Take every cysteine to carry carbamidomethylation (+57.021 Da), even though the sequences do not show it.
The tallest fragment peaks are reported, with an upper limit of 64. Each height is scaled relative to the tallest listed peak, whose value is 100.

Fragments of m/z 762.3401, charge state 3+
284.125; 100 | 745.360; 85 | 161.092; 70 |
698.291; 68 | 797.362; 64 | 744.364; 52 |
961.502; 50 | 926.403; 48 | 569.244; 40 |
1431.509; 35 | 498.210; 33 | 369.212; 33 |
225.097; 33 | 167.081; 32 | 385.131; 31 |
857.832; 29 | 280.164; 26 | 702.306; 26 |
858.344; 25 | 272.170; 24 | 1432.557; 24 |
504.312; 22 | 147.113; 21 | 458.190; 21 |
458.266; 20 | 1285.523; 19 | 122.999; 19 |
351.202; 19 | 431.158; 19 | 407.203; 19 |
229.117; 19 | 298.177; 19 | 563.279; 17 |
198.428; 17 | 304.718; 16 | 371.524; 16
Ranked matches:
1) SHCIAEVENDEM[+15.9949]PADLPSLAA (very likely, 95%)
Mods: oxidation on M12
Precursor mass error: -0.1 ppm
Species: Homo sapiens
Observed mass: 2283.998 Da
Stretches of unproven order: S1-H2, N9-D15, P17-L19
Explained peaks:
* 161.09 = y2
* 225.10 = b2
* 280.16 = internal LPS-H2O
* 284.13 = internal PAD
* 298.18 = internal LPS
* 369.21 = internal PSLA
* 385.13 = b3
* 431.16 = internal M[+15.9949]PAD
* 458.19 = internal VEND
* 458.27 = y5
* 498.21 = b4
* 569.24 = b5
* 698.29 = b6
* 797.36 = b7
* 857.83 = b15++
* 926.40 = b8

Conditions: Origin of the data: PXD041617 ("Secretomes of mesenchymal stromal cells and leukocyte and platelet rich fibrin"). The origin of the sample is Homo sapiens. Experimental condition: material: L-PRF conditioned medium; extract: conditioned medium, 3 kDa ultrafiltration. Proteolysis: trypsin. Acquisition: HCD on LTQ Orbitrap Elite.